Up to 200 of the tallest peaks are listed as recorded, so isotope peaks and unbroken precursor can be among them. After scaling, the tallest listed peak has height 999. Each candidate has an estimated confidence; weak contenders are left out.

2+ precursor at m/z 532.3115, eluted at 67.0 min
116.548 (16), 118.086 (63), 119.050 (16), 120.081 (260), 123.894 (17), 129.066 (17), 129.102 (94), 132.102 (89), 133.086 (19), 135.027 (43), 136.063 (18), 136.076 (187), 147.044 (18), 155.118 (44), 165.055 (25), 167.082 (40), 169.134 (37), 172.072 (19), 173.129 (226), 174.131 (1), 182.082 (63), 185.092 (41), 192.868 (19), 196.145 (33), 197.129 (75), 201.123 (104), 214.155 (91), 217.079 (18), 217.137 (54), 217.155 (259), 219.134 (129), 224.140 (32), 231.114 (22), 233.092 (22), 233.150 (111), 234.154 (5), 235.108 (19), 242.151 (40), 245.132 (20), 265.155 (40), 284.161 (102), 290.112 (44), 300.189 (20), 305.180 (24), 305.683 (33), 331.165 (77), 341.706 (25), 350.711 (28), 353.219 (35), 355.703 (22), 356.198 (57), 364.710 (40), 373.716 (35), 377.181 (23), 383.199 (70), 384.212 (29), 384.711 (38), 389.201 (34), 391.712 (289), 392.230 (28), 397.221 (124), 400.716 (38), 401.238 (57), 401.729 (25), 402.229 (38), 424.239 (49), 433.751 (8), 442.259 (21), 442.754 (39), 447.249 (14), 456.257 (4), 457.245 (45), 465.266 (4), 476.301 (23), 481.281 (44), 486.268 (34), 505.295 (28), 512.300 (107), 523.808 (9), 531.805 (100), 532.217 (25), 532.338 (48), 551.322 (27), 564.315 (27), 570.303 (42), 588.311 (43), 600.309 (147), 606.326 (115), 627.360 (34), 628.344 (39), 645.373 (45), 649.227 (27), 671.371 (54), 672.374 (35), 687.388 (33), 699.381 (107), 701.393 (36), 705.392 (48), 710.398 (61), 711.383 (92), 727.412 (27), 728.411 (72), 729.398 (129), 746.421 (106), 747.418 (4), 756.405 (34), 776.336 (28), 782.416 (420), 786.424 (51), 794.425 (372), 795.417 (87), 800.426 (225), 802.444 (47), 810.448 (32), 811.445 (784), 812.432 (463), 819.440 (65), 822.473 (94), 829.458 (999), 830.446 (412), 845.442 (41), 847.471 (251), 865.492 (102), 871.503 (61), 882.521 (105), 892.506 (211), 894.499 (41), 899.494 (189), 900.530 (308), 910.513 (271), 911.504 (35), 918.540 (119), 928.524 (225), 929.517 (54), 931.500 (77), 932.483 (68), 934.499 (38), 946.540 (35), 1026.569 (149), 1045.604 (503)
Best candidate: QLKQFTTVV
Reliability: almost certain
PTMs: none; Theoretical neutral mass: 1062.6073 Da; Precursor mass error: +1.0 ppm; Intensity explained: 28%; Backbone bonds with an ion: 5 of 8; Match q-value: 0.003; Protein match: Transaldolase (TALDO1, P37837); Species: Homo sapiens; Neutral mass: 1062.608 Da; Order taken from the database: Q1-L2, K3-F5
Peak assignments:
mz,ion
118.086,y1 +V
217.155,y2 +V
822.473,y7
242.151,b2 +QL
645.373,b5 +KQF
746.421,b6 +T
373.716,b6^2+
847.471,b7 +T
424.239,b7^2+
946.540,b8 +V
300.189,y3-H2O
401.238,y4-H2O
918.540,y8-NH3
224.140,b2-H2O
353.219,b3-NH3
481.281,b4-NH3
627.360,b5-H2O
628.344,b5-NH3
728.411,b6-H2O
729.398,b6-NH3
364.710,b6-H2O^2+
829.458,b7-H2O
830.446,b7-NH3
928.524,b8-H2O
214.155,a2
377.181,internal QFT
120.081,imm F
747.418,b6 M+1

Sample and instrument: Species sampled: Homo sapiens. The sample: material: primary tumor tissue (colon); clinical group: colorectal adenocarcinoma; extract: HLA class I peptides (W6/32 immunoprecipitation). No digest: the peptides were measured without adding a protease. Instrument used: Orbitrap Ascend.